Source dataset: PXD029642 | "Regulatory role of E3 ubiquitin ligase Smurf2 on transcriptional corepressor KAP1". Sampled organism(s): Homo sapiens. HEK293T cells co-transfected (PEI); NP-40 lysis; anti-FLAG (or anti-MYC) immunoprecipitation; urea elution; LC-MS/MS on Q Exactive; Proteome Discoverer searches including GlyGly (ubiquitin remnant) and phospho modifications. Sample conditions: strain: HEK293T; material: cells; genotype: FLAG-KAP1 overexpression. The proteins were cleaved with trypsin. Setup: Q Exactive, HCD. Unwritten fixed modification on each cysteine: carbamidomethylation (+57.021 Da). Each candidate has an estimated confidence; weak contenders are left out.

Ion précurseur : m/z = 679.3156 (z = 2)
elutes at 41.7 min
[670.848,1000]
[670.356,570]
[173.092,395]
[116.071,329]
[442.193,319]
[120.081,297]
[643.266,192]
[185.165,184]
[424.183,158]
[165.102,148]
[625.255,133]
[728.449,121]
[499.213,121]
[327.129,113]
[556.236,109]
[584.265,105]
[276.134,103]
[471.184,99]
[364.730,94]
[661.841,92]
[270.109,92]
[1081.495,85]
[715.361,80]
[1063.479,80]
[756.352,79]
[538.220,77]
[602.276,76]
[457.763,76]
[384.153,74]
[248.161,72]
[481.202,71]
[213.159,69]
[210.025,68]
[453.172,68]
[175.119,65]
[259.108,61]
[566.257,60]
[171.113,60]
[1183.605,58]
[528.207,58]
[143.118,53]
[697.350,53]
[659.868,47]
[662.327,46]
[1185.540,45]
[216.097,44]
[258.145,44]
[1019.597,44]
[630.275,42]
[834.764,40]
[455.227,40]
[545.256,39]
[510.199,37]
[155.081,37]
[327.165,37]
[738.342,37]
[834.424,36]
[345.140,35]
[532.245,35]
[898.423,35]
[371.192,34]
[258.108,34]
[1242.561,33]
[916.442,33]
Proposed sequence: GLSSQELSGGPGDGP, 0.99
PTMs: none
Molecular formula: C55H88N16O24
Precursor mass error: +0.7 ppm
Share of listed intensity explained: 44%
Bond coverage: 10 of 14
Species: Homo sapiens
Neutral mass: 1356.617 Da
Fragment annotation: 116.07 (y1) | 173.09 (y2) | 345.14 (y4) | 442.19 (y5) | 499.21 (y6) | 556.24 (y7) | 643.27 (y8) | 756.35 (y9) | 171.11 (b2) | 258.15 (b3) | 602.28 (b6) | 715.36 (b7) | 916.44 (b10) | 1185.54 (b13) | 1242.56 (b14) | 155.08 (y2-H2O) | 270.11 (y3-H2O) | 327.13 (y4-H2O) | 424.18 (y5-H2O) | 481.20 (y6-H2O) | 538.22 (y7-H2O) | 625.26 (y8-H2O) | 738.34 (y9-H2O) | 327.17 (b4-H2O) | 455.23 (b5-H2O) | 584.27 (b6-H2O) | 697.35 (b7-H2O) | 898.42 (b10-H2O) | 143.12 (a2) | 216.10 (SQ internal) | 258.11 (QE internal) | 371.19 (QEL internal)